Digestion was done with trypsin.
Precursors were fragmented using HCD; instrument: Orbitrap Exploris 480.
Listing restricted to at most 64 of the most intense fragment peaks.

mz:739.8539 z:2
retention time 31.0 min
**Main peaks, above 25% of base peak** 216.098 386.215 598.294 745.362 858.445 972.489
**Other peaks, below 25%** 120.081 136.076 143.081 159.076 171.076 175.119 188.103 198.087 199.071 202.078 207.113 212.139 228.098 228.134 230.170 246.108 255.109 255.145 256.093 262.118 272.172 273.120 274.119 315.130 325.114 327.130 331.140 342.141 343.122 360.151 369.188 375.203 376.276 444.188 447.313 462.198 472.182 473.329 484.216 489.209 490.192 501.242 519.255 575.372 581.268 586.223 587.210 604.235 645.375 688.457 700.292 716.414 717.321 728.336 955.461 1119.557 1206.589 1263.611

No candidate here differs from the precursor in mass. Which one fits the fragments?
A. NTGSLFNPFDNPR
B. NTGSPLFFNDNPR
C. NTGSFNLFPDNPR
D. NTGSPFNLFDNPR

Pick C, NTGSFNLFPDNPR. b and y ions matched: 11 for A, 10 for B, 14 for C and 10 for D.

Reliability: secure
Peak identities: imm(F) (120.081), internal-TG (159.076), y1 (175.119), a2 (188.103), b2-H2O (198.087), b2-NH3 (199.071), b2 (216.098), internal-TGS-H2O (228.098), internal-NL (228.134), internal-TGS (246.108), b3-H2O (255.109), y2-NH3 (255.145), b3-NH3 (256.093), internal-FN (262.118), y2 (272.172), b3 (273.120), internal-PDN (327.130), b4-H2O (342.141), b4-NH3 (343.122), b4 (360.151), y3-NH3 (369.188), internal-FNL (375.203), y3 (386.215), y4-NH3 (484.216), b5-H2O (489.209), b5-NH3 (490.192), y4 (501.242), y5-NH3 (581.268), y5 (598.294), b6-NH3 (604.235), b7-NH3 (717.321), y6-NH3 (728.336), y6 (745.362), y7 (858.445), y8-NH3 (955.461), y8 (972.489), y9 (1119.557), y10 (1206.589), y11 (1263.611)